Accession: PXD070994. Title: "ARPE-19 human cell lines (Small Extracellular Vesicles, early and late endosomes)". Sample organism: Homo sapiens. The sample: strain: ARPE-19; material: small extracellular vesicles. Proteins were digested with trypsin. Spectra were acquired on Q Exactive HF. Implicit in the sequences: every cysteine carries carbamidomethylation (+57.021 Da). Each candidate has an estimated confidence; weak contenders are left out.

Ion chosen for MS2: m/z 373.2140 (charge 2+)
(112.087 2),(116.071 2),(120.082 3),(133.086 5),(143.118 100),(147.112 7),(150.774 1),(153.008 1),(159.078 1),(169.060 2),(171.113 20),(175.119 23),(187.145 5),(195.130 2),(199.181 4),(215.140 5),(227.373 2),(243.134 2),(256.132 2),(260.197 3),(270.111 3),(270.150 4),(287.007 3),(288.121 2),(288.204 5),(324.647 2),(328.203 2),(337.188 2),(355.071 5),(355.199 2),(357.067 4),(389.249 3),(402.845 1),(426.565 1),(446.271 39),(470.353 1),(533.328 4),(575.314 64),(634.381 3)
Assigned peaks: y1 (175.119); y2 (288.204); y3 (389.249); y4 (446.271); y5 (575.314); b2 (171.113); a2 (143.118); int(TI-CO) (187.145); int(TI) (215.140); int(LE) (243.134); int(EGT-H2O) (270.111); int(EGT) (288.121); Imm-R-NH3 (112.087)
Potential peptides:
- GLEGTIR, probability 95%
Monoisotopic mass: 744.4130 Da; Error: +0.6 ppm; Intensity explained: 79%; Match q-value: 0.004; Precursor neutral mass: 744.413 Da